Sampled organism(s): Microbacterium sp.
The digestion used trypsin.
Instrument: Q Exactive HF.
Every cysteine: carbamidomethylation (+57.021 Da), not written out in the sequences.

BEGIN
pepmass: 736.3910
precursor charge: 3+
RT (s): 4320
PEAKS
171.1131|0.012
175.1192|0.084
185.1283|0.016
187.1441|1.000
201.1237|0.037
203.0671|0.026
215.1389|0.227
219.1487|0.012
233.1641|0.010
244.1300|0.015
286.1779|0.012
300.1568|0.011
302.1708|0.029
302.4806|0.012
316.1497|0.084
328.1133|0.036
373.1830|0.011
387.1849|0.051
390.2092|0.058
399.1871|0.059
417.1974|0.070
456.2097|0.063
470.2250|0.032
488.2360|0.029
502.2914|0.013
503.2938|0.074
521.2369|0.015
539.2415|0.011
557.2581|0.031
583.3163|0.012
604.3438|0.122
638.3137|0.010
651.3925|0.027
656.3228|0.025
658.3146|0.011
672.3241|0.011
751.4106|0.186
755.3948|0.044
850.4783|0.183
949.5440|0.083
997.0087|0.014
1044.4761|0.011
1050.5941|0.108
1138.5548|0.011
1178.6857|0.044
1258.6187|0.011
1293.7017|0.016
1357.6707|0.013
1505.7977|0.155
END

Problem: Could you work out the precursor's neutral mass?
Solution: Mass (neutral) 2206.151 Da, computed as (m/z − 1.00728) × 3.

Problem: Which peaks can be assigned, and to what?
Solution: 175.1192 y1 | 390.2092 y3 | 503.2938 y4 | 604.3438 y5 | 751.4106 y6 | 850.4783 y7 | 949.5440 y8 | 1050.5941 y9 | 1178.6857 y10 | 1293.7017 y11 | 1505.7977 y13 | 997.0087 y18²⁺ | 215.1389 b2 | 302.1708 b3 | 417.1974 b4 | 1258.6187 b12 | 1357.6707 b13 | 373.1830 y3-NH3 | 399.1871 b4-H2O | 187.1441 a2 | 185.1283 internal IA | 201.1237 internal IS | 203.0671 internal SD | 244.1300 internal DK | 286.1779 internal IAT | 300.1568 internal DIA | 316.1497 internal ISD | 328.1133 internal PDD | 387.1849 internal SDIA | 456.2097 internal PDDK | 557.2581 internal PDDKT | 656.3228 internal PDDKTV

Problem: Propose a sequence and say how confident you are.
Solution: TISDIATPDDKTVVFTLSQR
Confidence in the match: 98%

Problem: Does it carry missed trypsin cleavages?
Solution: 1 left uncut: after K11.